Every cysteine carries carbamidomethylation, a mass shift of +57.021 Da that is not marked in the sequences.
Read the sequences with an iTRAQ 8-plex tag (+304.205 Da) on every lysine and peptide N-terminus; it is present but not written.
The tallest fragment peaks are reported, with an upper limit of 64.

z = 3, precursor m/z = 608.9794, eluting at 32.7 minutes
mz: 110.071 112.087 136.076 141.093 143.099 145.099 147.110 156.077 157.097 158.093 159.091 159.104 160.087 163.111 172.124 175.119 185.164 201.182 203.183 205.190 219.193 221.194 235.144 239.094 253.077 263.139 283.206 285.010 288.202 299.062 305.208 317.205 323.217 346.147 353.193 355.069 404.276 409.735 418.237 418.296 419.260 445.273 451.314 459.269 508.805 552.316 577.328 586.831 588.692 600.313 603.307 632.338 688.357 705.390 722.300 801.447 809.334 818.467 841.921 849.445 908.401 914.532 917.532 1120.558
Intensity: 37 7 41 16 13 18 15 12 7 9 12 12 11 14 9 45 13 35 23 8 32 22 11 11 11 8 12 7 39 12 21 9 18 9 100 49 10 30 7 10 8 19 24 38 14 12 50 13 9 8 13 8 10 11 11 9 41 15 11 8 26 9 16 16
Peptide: REDLVVSNSCWR
Certainty: high
Explained intensity: 37%
Backbone bonds with an ion: 6 of 11
From protein: Leucine-rich PPR motif-containing protein, mitochondrial (C7M84_015486, A0A423SQJ1)
Location: 791-802
Organism: Penaeus vannamei
Observed mass: 1823.916 Da
Fragment annotation:
mz,ion
112.087,immonium R-NH3
158.093,y1-NH3
159.091,immonium W
175.119,y1
353.193,b3^2
409.735,b4^2
459.269,b5^2
508.805,b6^2
552.316,b7^2
603.307,parent-NH3^3
688.357,b3-NH3
705.390,b3
722.300,y5
801.447,b4-NH3
809.334,y6
818.467,b4
908.401,y7
917.532,b5
1120.558,y9

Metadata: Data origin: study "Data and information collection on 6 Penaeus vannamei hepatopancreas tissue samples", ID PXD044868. Origin (species): Penaeus vannamei. The peptides result from digestion with trypsin. The measurements were made on Q Exactive HF.